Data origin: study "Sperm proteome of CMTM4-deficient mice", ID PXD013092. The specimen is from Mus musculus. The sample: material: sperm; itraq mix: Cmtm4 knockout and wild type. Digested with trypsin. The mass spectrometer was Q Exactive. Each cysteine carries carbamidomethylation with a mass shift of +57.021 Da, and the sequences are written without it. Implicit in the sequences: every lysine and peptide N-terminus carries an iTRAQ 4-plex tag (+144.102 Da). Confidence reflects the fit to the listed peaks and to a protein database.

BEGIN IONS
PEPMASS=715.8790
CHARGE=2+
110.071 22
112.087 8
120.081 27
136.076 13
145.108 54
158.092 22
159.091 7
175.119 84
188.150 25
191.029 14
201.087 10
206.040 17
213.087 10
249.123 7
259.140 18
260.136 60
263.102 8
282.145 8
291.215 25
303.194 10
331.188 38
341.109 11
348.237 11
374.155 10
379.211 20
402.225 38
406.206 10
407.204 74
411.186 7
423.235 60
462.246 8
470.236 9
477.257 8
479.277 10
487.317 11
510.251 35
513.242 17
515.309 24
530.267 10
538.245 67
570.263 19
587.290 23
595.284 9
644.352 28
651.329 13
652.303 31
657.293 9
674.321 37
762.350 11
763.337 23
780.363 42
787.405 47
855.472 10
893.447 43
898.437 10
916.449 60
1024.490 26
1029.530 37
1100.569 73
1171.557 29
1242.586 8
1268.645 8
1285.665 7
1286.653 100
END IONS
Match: WAIELSGPGGGSR
ID confidence: confident, 99%
Modified residues: only the fixed ones; Elemental formula: C60[13C]3H99N18[15N]O19; Calculated mass: 1429.7436 Da; Error: -0.1 ppm; Share of listed intensity explained: 41%; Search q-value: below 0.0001; Protein: ER membrane protein complex subunit 4 (Emc4, Q9CZX9); Protein's organism: Mus musculus; Measured neutral mass: 1429.743 Da; Order not shown by the fragments: P8-S12
Annotation: 175.119 = y1, 530.267 = y6, 587.290 = y7, 674.321 = y8, 787.405 = y9, 916.449 = y10, 1029.530 = y11, 1100.569 = y12, 331.188 = b1, 402.225 = b2, 515.309 = b3, 644.352 = b4, 158.092 = y1-NH3, 513.242 = y6-NH3, 570.263 = y7-NH3, 657.293 = y8-NH3, 898.437 = y10-H2O, 303.194 = a1, 487.317 = a3, 112.087 = imm. R-NH3, 159.091 = imm. W, 145.108 = whole tag